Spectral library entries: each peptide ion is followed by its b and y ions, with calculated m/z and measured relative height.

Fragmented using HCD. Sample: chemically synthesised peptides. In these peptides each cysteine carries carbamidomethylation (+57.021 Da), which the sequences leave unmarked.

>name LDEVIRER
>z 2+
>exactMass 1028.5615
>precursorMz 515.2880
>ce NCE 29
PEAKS
- (175.119,140) [y1]
- (229.118,80) [b2]
- (304.162,20) [y2]
- (336.711,100) [y5^2+]
- (358.161,80) [b3]
- (401.233,1000) [y6^2+]
- (457.229,30) [b4]
- (458.746,80) [y7^2+]
- (460.263,10) [y3]
- (573.347,70) [y4]
- (726.414,10) [b6]
- (801.458,30) [y6]
- (855.457,110) [b7]
- (916.485,10) [y7]
END

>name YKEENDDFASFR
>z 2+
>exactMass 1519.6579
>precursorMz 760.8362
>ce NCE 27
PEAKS
- (175.119,90) [y1]
- (292.166,640) [b2]
- (322.187,60) [y2]
- (409.219,160) [y3]
- (421.208,300) [b3]
- (480.257,130) [y4]
- (550.251,100) [b4]
- (627.325,300) [y5]
- (664.294,40) [b5]
- (679.305,680) [y11^2+]
- (742.352,240) [y6]
- (779.321,80) [b6]
- (857.379,160) [y7]
- (894.348,80) [b7]
- (971.422,290) [y8]
- (1041.416,20) [b8]
- (1100.464,380) [y9]
- (1112.453,30) [b9]
- (1199.485,20) [b10]
- (1229.507,1000) [y10]
- (1346.554,20) [b11]
- (1357.602,10) [y11]
END

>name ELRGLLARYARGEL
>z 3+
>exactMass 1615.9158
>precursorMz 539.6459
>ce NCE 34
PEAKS
- (132.102,800) [y1]
- (243.134,257) [b2]
- (432.738,57) [y7^2+]
- (455.285,286) [b8^2+]
- (456.257,29) [b4]
- (468.257,257) [y8^2+]
- (524.799,343) [y9^2+]
- (545.304,200) [y5]
- (569.341,371) [b5]
- (572.335,143) [b10^2+]
- (581.341,171) [y10^2+]
- (609.851,1000) [y11^2+]
- (682.425,171) [b6]
- (708.367,457) [y6]
- (753.462,257) [b7]
END

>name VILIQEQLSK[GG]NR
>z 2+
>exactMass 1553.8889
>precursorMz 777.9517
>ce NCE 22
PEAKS
- (175.119,130) [y1]
- (213.160,260) [b2]
- (289.162,250) [y2]
- (326.244,670) [b3]
- (439.328,260) [b4]
- (531.300,160) [y3]
- (558.791,90) [y8^2+]
- (567.386,160) [b5]
- (615.333,460) [y9^2+]
- (618.332,620) [y4]
- (671.875,810) [y10^2+]
- (696.429,230) [b6]
- (728.418,90) [y11^2+]
- (731.416,330) [y5]
- (824.488,220) [b7]
- (859.474,320) [y6]
- (937.572,320) [b8]
- (988.517,520) [y7]
- (1024.604,100) [b9]
- (1116.576,1000) [y8]
- (1229.660,310) [y9]
- (1266.742,160) [b10]
- (1342.744,200) [y10]
END

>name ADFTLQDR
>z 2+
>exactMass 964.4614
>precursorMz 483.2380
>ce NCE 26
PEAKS
- (175.119,140) [y1]
- (187.071,290) [b2]
- (266.148,30) [y4^2+]
- (290.146,140) [y2]
- (316.672,30) [y5^2+]
- (334.140,110) [b3]
- (390.206,270) [y6^2+]
- (418.204,460) [y3]
- (435.187,90) [b4]
- (531.289,960) [y4]
- (548.271,20) [b5]
- (632.336,1000) [y5]
- (779.405,630) [y6]
- (894.432,110) [y7]
END

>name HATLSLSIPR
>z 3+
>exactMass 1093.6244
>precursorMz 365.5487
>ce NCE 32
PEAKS
- (136.589,20) [y2^2+]
- (175.119,550) [y1]
- (209.103,630) [b2]
- (272.172,740) [y2]
- (310.151,220) [b3]
- (385.256,150) [y3]
- (423.235,130) [b4]
- (472.288,1000) [y4]
- (510.267,170) [b5]
- (585.372,120) [y5]
- (623.351,20) [b6]
- (672.404,30) [y6]
END

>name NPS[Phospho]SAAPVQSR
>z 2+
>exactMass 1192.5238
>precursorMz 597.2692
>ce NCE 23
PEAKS
- (175.119,20) [y1]
- (212.103,110) [b2]
- (262.151,50) [y2]
- (379.101,40) [b3]
- (390.210,70) [y3]
- (466.133,60) [b4]
- (537.170,150) [b5]
- (540.248,710) [y10^2+]
- (586.331,1000) [y5]
- (608.208,480) [b6]
- (657.368,410) [y6]
- (728.405,160) [y7]
- (804.329,30) [b8]
- (815.437,180) [y8]
- (932.387,20) [b9]
- (982.435,120) [y9]
END

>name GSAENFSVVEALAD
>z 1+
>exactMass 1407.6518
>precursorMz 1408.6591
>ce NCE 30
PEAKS
- (459.183,510) [b5]
- (606.252,1000) [b6]
- (792.352,857) [b8]
- (891.421,388) [b9]
- (1091.500,592) [b11]
END

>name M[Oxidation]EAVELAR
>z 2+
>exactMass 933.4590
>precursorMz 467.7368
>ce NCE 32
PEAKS
- (175.119,200) [y1]
- (246.156,110) [y2]
- (277.085,330) [b2]
- (294.179,10) [y5^2+]
- (348.122,280) [b3]
- (359.240,360) [y3]
- (447.191,20) [b4]
- (488.283,680) [y4]
- (587.351,750) [y5]
- (658.388,1000) [y6]
- (787.431,240) [y7]
END

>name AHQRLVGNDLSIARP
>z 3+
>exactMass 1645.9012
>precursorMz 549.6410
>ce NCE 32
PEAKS
- (116.071,100) [y1]
- (209.103,470) [b2]
- (247.135,60) [b4^2+]
- (272.172,50) [y2]
- (303.677,140) [b5^2+]
- (337.162,40) [b3]
- (343.209,160) [y3]
- (353.211,160) [b6^2+]
- (381.722,60) [b7^2+]
- (438.744,70) [b8^2+]
- (456.293,200) [y4]
- (496.257,590) [b9^2+]
- (543.325,770) [y5]
- (552.799,80) [b10^2+]
- (596.315,50) [b11^2+]
- (606.347,60) [b5]
- (655.881,110) [y12^2+]
- (656.409,310) [y6]
- (705.415,60) [b6]
- (719.910,1000) [y13^2+]
- (762.437,50) [b7]
- (771.436,100) [y7]
- (788.439,40) [y14^2+]
- (876.480,40) [b8]
- (885.479,70) [y8]
- (942.500,170) [y9]
- (991.507,180) [b9]
END

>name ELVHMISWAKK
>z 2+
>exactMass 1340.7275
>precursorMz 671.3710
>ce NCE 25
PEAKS
- (147.113,353) [y1]
- (243.134,382) [b2]
- (275.208,206) [y2]
- (346.245,88) [y3]
- (479.261,235) [b4]
- (500.773,1000) [y8^2+]
- (532.324,59) [y4]
- (550.308,676) [y9^2+]
- (598.318,88) [b10^2+]
- (606.850,235) [y10^2+]
- (610.302,235) [b5]
- (619.356,235) [y5]
- (723.386,206) [b6]
- (732.440,294) [y6]
- (810.418,59) [b7]
- (863.481,529) [y7]
- (996.497,88) [b8]
- (1000.540,559) [y8]
- (1067.534,353) [b9]
- (1099.608,147) [y9]
- (1195.629,118) [b10]
END

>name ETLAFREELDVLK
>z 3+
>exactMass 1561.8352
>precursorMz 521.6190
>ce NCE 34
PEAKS
- (147.113,330) [y1]
- (231.098,50) [b2]
- (260.197,230) [y2]
- (359.265,130) [y3]
- (474.292,50) [y4]
- (501.285,150) [y8^2+]
- (574.819,560) [y9^2+]
- (587.376,50) [y5]
- (610.338,1000) [y10^2+]
- (666.880,300) [y11^2+]
- (716.419,20) [y6]
- (717.404,60) [y12^2+]
- (845.461,30) [y7]
END